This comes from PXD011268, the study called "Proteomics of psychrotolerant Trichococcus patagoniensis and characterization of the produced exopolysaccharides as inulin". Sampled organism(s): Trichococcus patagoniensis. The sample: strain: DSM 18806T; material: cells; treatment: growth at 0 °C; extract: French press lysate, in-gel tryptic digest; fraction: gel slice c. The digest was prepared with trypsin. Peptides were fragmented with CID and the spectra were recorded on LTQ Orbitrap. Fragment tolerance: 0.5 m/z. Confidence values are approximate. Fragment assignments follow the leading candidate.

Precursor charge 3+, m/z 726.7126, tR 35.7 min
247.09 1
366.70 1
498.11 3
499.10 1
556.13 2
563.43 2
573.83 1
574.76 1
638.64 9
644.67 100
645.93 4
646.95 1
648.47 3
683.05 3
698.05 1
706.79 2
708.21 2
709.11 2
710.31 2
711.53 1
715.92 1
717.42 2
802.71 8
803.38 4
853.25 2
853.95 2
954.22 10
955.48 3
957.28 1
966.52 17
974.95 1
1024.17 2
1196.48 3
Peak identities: 1196.48 [y10], 648.47 [y11++ +V], 803.38 [y14++ +PLV], 853.95 [y15++ +T], 966.52 [y17++ +PE], 644.67 [y17+++], 1024.17 [y18++ +D], 683.05 [y18+++], 247.09 [b2 +MD], 638.64 [y17-H2O+++]
Shortlist:
- MDPETPLVVPEVNPEDLRK, fairly confident
Monoisotopic mass: 2177.1038 Da
Error: +5.6 ppm
From protein: Aspartate-semialdehyde dehydrogenase (asd, A0A2T5IRF1)
Location: 102-120
Taxon: Trichococcus patagoniensis
Observed mass: 2177.116 Da